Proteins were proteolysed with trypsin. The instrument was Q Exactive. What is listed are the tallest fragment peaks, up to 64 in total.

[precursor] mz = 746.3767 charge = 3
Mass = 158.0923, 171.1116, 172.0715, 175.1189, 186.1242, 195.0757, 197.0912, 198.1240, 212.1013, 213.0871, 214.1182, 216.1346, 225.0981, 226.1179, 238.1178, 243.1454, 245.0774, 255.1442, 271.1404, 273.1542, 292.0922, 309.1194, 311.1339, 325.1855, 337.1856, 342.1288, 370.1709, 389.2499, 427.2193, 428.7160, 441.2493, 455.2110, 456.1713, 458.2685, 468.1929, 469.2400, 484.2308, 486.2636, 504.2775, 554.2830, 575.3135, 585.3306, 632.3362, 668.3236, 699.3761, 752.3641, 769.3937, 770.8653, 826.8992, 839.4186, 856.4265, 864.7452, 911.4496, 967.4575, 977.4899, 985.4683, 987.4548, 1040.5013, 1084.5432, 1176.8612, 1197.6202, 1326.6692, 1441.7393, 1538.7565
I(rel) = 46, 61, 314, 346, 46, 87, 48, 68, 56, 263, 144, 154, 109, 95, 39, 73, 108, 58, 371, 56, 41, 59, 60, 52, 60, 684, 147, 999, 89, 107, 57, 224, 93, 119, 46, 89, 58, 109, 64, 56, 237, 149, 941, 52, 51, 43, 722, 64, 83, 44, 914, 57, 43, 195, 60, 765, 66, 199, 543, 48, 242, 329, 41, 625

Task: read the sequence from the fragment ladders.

With m/z 746.3767 and charge 3+, the precursor has a neutral mass of 2236.108 Da.

Beginning at water plus a proton (19.018), read the y ions from the C-terminus:
y1 175.1189: +156.1011 = R
y3 389.2499: +214.1310 = possibly L/I + T
y4 504.2775: +115.0276 = D
y5 575.3135: +71.0360 = A
y6 632.3362: +57.0227 = G
y7 769.3937: +137.0575 = H
y8 856.4265: +87.0328 = S
y9 985.4683: +129.0418 = E
y10 1084.5432: +99.0749 = V
y11 1197.6202: +113.0770 = L/I
y12 1326.6692: +129.0490 = E
y14 1538.7565: +212.0873 = possibly D + P
What remains between the final y ion and the whole peptide (MH+)? 698.36 = an unresolved gap

Starting from a proton (1.007), the b series reads from the N-terminus:
b2 216.1346: +215.1273 = possibly K + S
b3 273.1542: +57.0196 = G
b5 486.2636: +213.1094 = possibly G + R, or N + V
b6 585.3306: +99.0670 = V
b7 699.3761: +114.0455 = N
b9 911.4496: +212.0735 = possibly D + P
b10 1040.5013: +129.0517 = E

From these steps alone: {215.1273}G{213.1094}VN{212.0735}ELVESHGAD{214.1310}R. Mass does not tell L from I, so L stands for either.

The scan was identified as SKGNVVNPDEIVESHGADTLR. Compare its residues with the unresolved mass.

The gap of 215.1273 is SK, calculated 215.127.
The gap of 213.1094 is NV, calculated 213.111.
The gap of 212.0735 is PD, calculated 212.080.
The gap of 214.1310 is TL, calculated 214.132.
Total: 2236.108 Da calculated, 2236.108 Da from the precursor.

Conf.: almost certain
Ion assignments: 158.0923 -> y1-17, 172.0715 -> GN internal, 175.1189 -> y1, 186.1242 -> y3-18^2+, 198.1240 -> b2-18, 212.1013 -> NP internal, 213.0871 -> PD internal, 214.1182 -> NV internal, 216.1346 -> b2, 225.0981 -> SH internal, 245.0774 -> DE internal, 255.1442 -> b3-18, 271.1404 -> GNV internal, 273.1542 -> b3, 342.1288 -> PDE internal, 370.1709 -> b4-17, 389.2499 -> y3, 428.7160 -> y8^2+, 455.2110 -> PDEI internal, 456.1713 -> NPDE internal, 458.2685 -> a5, 469.2400 -> b5-17, 484.2308 -> y9-18^2+, 486.2636 -> b5, 504.2775 -> y4, 554.2830 -> PDEIV internal, 575.3135 -> y5, 585.3306 -> b6, 632.3362 -> y6, 699.3761 -> b7, 752.3641 -> y7-17, 769.3937 -> y7, 826.8992 -> y15^2+, 856.4265 -> y8, 911.4496 -> b9, 967.4575 -> y9-18, 985.4683 -> y9, 1040.5013 -> b10, 1084.5432 -> y10, 1197.6202 -> y11, 1326.6692 -> y12, 1538.7565 -> y14